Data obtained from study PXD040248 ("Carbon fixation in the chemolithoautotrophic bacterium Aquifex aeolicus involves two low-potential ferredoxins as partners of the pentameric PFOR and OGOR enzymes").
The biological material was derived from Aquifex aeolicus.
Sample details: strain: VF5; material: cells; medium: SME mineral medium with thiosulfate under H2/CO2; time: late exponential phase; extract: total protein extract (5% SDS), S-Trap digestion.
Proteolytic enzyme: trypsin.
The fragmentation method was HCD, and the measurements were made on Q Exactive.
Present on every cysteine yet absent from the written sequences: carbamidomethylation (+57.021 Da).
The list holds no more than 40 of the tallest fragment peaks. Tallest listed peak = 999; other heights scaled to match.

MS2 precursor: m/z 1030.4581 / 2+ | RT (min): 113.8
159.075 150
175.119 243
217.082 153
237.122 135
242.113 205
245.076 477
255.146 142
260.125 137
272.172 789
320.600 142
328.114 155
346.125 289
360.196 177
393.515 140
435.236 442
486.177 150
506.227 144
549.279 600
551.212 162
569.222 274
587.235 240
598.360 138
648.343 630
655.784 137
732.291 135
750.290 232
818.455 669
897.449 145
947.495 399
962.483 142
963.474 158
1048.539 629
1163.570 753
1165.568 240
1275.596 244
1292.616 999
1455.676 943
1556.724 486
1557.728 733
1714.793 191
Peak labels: 1292.616 is y11, 1455.676 is y12, 272.172 is y2, 1163.570 is y10, 1557.728 is y13 M+1, 818.455 is y7, 648.343 is y5, 1048.539 is y9, 549.279 is y4, 1556.724 is y13, 245.076 is b2, 435.236 is y3, 947.495 is y8, 346.125 is b3, 1275.596 is y11-NH3, 175.119 is y1, 587.235 is b6-H2O, 750.290 is b7-H2O, 242.113 is internal TGT-H2O, 1714.793 is y15, 328.114 is b3-H2O, 217.082 is a2, 486.177 is b5-H2O, 159.075 is internal TG, 255.146 is y2-NH3, 260.125 is internal TGT
Match: DETGTTYEDTEGLVNYPR 99%
Monoisotopic mass: 2058.9018 Da | Matched intensity: 83% | Cleavages seen: 14 of 17 | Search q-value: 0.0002 | Protein's organism: Aquifex aeolicus | Residues the ladder does not order: D1-E2, G4-T5, G12-L13